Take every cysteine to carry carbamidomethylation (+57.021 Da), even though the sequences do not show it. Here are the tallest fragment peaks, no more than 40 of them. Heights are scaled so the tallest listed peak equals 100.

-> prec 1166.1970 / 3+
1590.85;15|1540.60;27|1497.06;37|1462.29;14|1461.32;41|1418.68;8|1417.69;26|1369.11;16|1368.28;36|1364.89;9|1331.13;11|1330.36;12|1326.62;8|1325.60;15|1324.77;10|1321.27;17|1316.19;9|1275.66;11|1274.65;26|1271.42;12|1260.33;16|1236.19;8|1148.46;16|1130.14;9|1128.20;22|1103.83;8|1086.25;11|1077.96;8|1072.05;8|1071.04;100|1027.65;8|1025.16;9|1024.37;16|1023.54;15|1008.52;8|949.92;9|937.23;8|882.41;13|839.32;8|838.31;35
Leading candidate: STQTSASVSETYSNRPTSSAESTEAVSSSGQSASK
Confidence in the match: good
Modifications: none
Molecular formula: C138H226N42O64
Peptide ends: one end was not made by the enzyme
Fragment annotation: 838.31: y9, 937.23: y10, 1008.52: y11, 1325.60: y14, 949.92: y20^2+, 1027.65: y21^2+, 1128.20: y23^2+, 1260.33: y25^2+, 1324.77: y26^2+, 1368.28: y27^2+, 1461.32: y29^2+, 1497.06: y30^2+, 1540.60: y31^2+, 1590.85: y32^2+, 1103.83: y33^3+, 1130.14: b22^2+, 1330.36: b26^2+, 1236.19: b24-H2O^2+, 1321.27: b26-H2O^2+, 839.32: y9 13C, 1326.62: y14 13C

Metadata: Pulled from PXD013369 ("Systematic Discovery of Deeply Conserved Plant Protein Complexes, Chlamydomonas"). The sample comes from Chlamydomonas reinhardtii. Recorded for this sample: run type: fraction series; strain: UTEX 2337 (cell wall-less); material: whole cells; extract: nuclear extract (CelLytic PN kit); method: size exclusion fractionation (BioSep-SEC-s4000), Orbitrap Fusion; fraction: 14. Proteins were proteolysed with trypsin. Fragment tolerance: 0.5 m/z.